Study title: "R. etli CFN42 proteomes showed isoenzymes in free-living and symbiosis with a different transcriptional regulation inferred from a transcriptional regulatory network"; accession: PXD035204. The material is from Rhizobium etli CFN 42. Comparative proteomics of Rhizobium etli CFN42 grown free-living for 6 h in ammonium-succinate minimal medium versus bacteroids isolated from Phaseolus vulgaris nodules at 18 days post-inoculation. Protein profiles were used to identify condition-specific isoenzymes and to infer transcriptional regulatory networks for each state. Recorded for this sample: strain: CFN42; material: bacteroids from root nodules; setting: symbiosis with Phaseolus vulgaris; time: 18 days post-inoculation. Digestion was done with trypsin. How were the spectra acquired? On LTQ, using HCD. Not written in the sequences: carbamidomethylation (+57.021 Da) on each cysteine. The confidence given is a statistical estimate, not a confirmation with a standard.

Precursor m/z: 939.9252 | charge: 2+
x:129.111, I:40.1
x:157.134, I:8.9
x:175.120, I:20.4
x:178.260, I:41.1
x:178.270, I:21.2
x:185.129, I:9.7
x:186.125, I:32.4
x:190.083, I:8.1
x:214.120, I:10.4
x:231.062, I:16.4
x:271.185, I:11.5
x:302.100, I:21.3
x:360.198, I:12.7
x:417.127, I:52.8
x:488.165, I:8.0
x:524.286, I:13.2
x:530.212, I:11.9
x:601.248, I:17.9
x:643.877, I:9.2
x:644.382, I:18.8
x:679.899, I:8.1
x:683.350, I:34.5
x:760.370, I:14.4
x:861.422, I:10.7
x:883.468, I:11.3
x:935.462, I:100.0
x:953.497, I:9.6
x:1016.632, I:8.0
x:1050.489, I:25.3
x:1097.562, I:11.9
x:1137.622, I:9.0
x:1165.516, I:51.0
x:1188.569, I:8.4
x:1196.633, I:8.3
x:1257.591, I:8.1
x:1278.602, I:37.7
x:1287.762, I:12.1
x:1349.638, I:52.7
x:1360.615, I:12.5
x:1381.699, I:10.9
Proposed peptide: DDADIAIDDPAQDYVSR (confidence 99%)
Elemental formula: C78H119N21O33
Theoretical neutral mass: 1877.8279 Da
Share of listed intensity explained: 53%
Bond coverage: 10 of 16
From protein: Hemolysin protein (tlyA, Q2KBR4)
Organism: Rhizobium etli
Marked peaks: [(157.13, "int. IA-28"), (175.12, "y1"), (185.13, "int. IA"), (231.06, "b2"), (302.10, "b3"), (417.13, "b4"), (524.29, "y4"), (530.21, "b5"), (601.25, "b6"), (935.46, "y8"), (1050.49, "y9"), (1165.52, "y10"), (1278.60, "y11"), (1349.64, "y12")]
Likely interfering peptide: GTGLAVNAVDVSIPPEANR (2+, m/z 940.50): y3 360.20, y6 683.35, y8 883.47, y10 1097.56, y11 1196.63